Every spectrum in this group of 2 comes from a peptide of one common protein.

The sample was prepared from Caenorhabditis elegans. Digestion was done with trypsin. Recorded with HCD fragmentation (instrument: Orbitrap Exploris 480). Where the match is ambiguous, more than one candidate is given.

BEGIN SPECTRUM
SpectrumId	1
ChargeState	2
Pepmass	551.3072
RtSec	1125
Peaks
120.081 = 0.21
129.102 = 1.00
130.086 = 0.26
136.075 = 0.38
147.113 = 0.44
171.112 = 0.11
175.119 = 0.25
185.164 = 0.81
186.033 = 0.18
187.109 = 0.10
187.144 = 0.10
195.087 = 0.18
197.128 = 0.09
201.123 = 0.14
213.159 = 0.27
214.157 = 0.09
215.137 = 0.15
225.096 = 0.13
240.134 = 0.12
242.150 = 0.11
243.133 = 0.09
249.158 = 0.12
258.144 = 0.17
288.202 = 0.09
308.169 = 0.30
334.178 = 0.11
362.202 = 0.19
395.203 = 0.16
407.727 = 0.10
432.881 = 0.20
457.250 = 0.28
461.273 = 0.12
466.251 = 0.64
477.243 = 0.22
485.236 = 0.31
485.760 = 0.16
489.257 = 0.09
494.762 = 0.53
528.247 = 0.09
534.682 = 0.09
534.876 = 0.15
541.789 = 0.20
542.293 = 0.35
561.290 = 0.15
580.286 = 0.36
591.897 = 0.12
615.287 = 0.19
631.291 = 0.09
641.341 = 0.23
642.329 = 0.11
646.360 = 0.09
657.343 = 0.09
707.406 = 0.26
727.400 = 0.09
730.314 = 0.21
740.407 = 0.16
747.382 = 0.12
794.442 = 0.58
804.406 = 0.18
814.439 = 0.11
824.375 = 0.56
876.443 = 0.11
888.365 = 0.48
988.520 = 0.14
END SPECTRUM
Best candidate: IGHSFVVSQK (firm)
Peak assignments:
120.081	F immonium
129.102	y1-18
130.086	y1-17
147.113	y1
171.112	b2
258.144	y2-17
308.169	b3
362.202	y3
395.203	b4
457.250	y8-18^2
461.273	y4
466.251	y8^2
485.760	y9-18^2
494.762	y9^2
542.293	prec-18^2
641.341	b6
707.406	y6
740.407	b7
794.442	y7
988.520	y9

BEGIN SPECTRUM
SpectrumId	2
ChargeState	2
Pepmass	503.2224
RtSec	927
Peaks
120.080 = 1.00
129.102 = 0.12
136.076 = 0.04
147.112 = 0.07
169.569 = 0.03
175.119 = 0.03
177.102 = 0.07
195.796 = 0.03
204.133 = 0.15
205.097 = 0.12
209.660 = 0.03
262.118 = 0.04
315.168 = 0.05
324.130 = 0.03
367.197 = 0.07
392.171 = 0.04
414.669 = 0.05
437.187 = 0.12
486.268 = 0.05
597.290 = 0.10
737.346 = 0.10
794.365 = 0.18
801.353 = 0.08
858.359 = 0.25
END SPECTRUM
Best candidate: FGGM(+15.99)TEYGK (firm)
Peak assignments:
120.080	F immonium
129.102	y1-18
136.076	Y immonium
147.112	y1
177.102	a2
204.133	y2
205.097	b2
262.118	b3
367.197	y3
392.171	y7-18^2
597.290	y5
737.346	y7-64
794.365	y8-64
801.353	y7
858.359	y8

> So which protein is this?
Host cell factor homolog hcf-1 (hcf-1, G5EC23).

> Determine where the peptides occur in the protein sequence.
FGGMTEYGK (108-116), IGHSFVVSQK (149-158).

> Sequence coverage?
19/782 residues (2%).